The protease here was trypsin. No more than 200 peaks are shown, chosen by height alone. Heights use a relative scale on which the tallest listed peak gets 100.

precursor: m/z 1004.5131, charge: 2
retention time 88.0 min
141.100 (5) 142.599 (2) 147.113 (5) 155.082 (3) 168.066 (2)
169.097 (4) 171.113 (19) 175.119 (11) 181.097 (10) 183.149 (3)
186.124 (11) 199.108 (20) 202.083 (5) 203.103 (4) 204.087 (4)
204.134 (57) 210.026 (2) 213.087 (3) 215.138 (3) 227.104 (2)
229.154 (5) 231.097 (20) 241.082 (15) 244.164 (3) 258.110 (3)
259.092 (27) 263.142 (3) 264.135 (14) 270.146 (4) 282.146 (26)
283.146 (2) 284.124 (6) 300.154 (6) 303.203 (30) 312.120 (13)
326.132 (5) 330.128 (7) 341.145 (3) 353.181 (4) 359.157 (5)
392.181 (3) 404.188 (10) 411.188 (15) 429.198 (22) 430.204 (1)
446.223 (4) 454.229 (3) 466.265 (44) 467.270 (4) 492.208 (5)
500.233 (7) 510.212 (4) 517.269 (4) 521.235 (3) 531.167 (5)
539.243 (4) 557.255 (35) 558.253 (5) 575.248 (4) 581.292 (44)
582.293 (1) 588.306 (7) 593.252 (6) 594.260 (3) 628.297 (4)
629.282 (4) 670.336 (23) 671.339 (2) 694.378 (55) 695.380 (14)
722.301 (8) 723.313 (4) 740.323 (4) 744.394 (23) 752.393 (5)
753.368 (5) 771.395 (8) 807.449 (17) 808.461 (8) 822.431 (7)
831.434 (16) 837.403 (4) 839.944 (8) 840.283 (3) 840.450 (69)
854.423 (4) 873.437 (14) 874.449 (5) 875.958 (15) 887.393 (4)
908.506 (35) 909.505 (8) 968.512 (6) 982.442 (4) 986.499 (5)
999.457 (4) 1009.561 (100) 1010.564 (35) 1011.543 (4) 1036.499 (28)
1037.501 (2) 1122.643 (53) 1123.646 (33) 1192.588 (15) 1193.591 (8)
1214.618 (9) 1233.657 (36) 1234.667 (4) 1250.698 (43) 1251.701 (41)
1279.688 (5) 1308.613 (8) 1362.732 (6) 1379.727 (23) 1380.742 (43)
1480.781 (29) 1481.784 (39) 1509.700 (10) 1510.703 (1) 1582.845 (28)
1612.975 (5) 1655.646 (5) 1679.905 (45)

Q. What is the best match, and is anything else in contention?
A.
  EEAPTTEQLTTILDYVGK (99%)

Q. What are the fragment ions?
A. y1 +K 147.11, y2 +G 204.13, y3 +V 303.20, y4 +Y 466.27, y5 +D 581.29, y6 +L 694.38, y7 +I 807.45, y8 +T 908.51, y9 +T 1009.56, y10 +L 1122.64, y11 +Q 1250.70, y12 +E 1379.73, y13 +T 1480.78, y15(2+) +PT 839.94, b2 +EE 259.09, b3 +A 330.13, b6 +PTT 629.28, b9 +EQL 999.46, y2-H2O 186.12, y11-NH3 1233.66, y12-NH3 1362.73, y15-NH3(2+) 831.43, b2-H2O 241.08, b3-H2O 312.12, b5-H2O 510.21, b9-NH3 982.44, a2 231.10, int. AP-CO 141.10, int. AP 169.10, int. PT-CO 171.11, int. PT-H2O 181.10, int. PT 199.11, int. TT 203.10, int. LT 215.14, int. EQ 258.11, int. APT 270.15, int. PTT-H2O 282.15, int. PTT 300.15, int. TEQ-H2O 341.15, int. TEQ 359.16, int. LDY 392.18, int. PTTE 429.20, int. PTTEQ 557.26, int. PTTEQL 670.34, int. PTT-H2O isotope 283.15, int. PTTE isotope 430.20, y4 isotope 467.27, int. PTTEQ isotope 558.25, y5 isotope 582.29, int. PTTEQL isotope 671.34, y6 isotope 695.38, y8 isotope 909.51, y9 isotope 1010.56, y10 isotope 1123.65, y11-NH3 isotope 1234.67, y11 isotope 1251.70, y13 isotope 1481.78

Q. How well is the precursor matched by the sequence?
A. By calculation the m/z is 1004.5097, which means an error of +3.4 ppm.

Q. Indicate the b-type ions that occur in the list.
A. b2, b3, b6 and b9.